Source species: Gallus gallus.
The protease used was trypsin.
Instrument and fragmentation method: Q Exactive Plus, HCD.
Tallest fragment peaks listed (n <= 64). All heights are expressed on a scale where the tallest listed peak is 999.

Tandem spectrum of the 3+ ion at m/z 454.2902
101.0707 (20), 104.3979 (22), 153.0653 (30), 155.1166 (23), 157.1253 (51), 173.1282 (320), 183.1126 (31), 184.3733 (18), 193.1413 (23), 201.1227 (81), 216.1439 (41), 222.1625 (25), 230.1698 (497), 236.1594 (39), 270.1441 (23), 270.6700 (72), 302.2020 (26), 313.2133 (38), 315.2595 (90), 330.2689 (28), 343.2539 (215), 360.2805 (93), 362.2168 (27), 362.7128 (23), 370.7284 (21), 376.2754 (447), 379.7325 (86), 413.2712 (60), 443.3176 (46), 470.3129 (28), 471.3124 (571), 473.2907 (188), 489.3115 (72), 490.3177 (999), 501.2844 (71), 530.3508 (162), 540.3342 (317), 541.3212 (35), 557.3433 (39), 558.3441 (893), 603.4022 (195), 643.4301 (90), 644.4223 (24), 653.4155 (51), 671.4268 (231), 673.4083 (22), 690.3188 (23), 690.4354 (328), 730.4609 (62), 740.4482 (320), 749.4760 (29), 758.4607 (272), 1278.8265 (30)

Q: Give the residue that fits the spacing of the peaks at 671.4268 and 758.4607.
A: The observed gap, 87.0339, agrees with the residue mass of serine (S), 87.0320.

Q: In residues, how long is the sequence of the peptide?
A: It contains 8 residues.

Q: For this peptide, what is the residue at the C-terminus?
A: Lysine (K)

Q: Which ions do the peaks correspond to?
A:
376.2754: y1 +K(tmt)
490.3177: y2 +N
603.4022: y3 +L
302.2020: y3(2+)
690.4354: y4 +S
343.2539: b1 +(tmt)-L
471.3124: b2 +Q
558.3441: b3 +S
671.4268: b4 +L
758.4607: b5 +S
473.2907: y2-17
673.4083: y4-17
540.3342: b3-18
541.3212: b3-17
653.4155: b4-18
740.4482: b5-18
315.2595: a1
443.3176: a2
530.3508: a3
643.4301: a4
730.4609: a5
173.1282: internal SL-28
183.1126: internal SL-18
201.1227: internal SL
101.0707: immonium Q
230.1698: intact tag

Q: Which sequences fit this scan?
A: (tmt)-LQSLSLNK(tmt) [99%]

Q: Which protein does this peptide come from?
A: PDGFA associated protein 1 (PDAP1, A0A8V0ZQB9), residues 230 to 237.

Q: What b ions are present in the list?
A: b1, b2, b3, b4 and b5.